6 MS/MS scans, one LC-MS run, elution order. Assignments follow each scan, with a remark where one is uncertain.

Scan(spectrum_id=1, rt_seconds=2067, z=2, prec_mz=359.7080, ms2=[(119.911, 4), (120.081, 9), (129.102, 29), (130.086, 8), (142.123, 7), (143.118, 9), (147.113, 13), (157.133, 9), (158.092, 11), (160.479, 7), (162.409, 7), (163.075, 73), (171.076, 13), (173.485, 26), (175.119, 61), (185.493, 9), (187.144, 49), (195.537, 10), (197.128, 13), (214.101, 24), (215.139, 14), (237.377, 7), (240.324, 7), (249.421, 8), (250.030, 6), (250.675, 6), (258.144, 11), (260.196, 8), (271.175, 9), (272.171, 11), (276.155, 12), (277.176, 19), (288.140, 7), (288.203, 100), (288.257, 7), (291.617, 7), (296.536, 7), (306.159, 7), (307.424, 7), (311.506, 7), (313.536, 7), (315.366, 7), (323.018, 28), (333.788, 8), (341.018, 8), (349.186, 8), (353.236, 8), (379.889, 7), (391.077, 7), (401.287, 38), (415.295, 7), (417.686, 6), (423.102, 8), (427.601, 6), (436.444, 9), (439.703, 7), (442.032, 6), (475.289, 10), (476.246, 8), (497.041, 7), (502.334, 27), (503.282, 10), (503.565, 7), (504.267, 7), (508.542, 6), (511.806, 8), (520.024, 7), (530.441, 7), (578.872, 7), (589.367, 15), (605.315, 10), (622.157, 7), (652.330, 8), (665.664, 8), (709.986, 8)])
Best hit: no peptide assigned

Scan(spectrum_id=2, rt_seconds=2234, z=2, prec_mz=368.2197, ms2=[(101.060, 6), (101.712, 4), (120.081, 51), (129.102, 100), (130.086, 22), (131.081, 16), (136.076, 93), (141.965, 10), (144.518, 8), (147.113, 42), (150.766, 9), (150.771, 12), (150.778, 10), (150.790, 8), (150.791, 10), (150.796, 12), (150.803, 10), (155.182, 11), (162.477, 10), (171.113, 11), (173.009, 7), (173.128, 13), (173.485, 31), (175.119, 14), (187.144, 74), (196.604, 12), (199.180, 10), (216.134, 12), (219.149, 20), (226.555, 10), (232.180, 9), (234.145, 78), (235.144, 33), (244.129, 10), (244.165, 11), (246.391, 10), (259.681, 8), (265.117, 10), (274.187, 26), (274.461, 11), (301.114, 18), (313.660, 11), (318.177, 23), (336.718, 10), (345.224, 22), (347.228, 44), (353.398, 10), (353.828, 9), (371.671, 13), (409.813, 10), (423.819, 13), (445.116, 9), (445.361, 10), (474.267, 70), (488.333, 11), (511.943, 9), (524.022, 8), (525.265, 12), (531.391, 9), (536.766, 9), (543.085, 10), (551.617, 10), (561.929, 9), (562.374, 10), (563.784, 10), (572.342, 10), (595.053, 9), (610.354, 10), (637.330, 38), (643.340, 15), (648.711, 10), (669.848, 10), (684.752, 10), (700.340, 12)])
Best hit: not identified

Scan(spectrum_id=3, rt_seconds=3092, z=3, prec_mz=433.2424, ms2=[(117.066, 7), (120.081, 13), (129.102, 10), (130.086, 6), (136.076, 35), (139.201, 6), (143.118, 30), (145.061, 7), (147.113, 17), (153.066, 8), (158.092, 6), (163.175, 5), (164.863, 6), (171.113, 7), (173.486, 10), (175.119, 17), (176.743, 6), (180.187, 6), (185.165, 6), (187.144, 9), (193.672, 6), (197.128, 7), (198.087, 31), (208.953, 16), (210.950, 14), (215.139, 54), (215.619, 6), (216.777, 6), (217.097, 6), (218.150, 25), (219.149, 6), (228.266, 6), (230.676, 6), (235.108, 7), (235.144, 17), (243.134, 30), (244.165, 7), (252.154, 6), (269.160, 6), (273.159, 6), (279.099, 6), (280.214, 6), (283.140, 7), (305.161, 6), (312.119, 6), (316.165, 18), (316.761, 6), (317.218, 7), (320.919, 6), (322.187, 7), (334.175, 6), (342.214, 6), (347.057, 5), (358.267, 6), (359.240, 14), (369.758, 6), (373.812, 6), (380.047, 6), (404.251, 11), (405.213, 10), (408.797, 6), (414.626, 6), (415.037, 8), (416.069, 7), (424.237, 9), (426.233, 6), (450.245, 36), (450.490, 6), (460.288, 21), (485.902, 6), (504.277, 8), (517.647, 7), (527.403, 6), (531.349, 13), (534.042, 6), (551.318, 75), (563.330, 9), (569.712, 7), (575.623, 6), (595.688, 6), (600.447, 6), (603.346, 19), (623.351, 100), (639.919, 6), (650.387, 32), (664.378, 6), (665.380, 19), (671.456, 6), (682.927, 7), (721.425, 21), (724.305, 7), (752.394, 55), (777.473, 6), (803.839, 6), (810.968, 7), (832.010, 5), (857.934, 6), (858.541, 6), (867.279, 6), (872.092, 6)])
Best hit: no reliable match

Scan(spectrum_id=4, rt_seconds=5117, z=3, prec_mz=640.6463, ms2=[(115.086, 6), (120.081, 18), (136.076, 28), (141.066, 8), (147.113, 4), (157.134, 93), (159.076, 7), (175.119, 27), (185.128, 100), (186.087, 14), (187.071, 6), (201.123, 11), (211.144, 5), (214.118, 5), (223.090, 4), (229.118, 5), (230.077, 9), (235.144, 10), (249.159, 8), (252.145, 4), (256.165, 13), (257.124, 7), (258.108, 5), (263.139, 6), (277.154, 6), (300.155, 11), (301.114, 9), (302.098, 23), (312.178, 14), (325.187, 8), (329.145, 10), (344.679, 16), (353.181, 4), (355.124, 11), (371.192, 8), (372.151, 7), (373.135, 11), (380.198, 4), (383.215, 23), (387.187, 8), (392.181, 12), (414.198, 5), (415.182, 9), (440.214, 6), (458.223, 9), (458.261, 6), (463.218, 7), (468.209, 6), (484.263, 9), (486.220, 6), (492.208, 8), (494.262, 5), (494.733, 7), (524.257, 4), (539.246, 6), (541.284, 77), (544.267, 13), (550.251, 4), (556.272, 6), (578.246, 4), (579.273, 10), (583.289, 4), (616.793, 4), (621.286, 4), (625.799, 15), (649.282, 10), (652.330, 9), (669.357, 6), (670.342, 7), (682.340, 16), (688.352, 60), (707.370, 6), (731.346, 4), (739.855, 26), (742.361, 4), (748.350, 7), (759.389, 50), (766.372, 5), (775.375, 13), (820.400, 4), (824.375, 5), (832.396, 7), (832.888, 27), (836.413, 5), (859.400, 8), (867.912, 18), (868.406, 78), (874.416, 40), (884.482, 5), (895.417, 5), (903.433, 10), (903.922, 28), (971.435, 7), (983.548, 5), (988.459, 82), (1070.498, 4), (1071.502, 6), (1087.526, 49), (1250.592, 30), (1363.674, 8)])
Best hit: no confident match

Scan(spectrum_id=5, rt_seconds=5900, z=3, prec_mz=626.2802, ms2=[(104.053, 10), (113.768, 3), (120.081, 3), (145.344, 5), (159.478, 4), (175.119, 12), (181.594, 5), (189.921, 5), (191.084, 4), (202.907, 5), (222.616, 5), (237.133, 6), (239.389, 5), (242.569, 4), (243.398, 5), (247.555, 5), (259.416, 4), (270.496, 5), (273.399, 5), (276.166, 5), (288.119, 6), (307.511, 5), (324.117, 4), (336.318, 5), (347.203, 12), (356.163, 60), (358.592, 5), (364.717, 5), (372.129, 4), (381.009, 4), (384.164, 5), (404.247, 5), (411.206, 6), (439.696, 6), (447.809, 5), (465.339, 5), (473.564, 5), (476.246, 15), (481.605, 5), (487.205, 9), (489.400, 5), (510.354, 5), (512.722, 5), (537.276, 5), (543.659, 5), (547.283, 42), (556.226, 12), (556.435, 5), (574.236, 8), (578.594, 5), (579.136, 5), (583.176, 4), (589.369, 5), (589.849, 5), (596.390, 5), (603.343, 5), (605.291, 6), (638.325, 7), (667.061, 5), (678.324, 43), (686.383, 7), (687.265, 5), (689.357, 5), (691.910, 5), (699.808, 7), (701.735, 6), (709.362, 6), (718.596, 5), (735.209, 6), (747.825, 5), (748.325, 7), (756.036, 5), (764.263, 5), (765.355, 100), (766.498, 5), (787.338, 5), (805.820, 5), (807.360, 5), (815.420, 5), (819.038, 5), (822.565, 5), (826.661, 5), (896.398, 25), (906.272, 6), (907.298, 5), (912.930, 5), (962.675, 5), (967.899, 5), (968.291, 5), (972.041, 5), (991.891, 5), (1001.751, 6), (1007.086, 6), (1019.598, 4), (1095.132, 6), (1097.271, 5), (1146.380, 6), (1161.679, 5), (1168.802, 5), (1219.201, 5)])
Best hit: not identified

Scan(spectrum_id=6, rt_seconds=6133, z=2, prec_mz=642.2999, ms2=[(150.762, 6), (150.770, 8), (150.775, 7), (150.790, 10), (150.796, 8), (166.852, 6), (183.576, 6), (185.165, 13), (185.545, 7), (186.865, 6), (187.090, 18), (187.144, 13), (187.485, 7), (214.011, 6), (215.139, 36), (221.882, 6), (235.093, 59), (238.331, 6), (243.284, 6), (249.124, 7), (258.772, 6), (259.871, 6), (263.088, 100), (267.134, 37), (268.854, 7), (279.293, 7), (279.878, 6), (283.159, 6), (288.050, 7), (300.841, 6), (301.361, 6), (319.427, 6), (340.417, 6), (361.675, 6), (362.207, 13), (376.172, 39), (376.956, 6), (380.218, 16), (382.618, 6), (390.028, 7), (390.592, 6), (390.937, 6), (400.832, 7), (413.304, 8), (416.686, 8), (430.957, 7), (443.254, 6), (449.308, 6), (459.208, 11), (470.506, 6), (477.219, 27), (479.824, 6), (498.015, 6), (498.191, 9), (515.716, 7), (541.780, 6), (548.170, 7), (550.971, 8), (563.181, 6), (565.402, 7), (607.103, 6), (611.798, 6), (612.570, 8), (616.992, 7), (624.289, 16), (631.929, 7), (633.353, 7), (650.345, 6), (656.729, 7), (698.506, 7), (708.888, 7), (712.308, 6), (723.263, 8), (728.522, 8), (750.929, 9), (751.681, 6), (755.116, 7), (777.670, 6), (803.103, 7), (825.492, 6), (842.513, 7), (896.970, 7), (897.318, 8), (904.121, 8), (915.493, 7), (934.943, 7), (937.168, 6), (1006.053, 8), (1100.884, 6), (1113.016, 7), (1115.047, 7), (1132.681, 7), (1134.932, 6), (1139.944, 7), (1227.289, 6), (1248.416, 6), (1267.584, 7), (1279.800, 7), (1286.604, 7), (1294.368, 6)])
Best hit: unidentified

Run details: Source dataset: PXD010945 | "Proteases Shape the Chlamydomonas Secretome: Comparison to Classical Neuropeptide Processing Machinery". In terms of species, the sample is from Chlamydomonas reinhardtii. Sample details: material: soluble secretome of mating gametes; extract: SDS-PAGE gel slice, tryptic digest. Enzymatic digestion was performed using trypsin. The measurements were made on Orbitrap Fusion.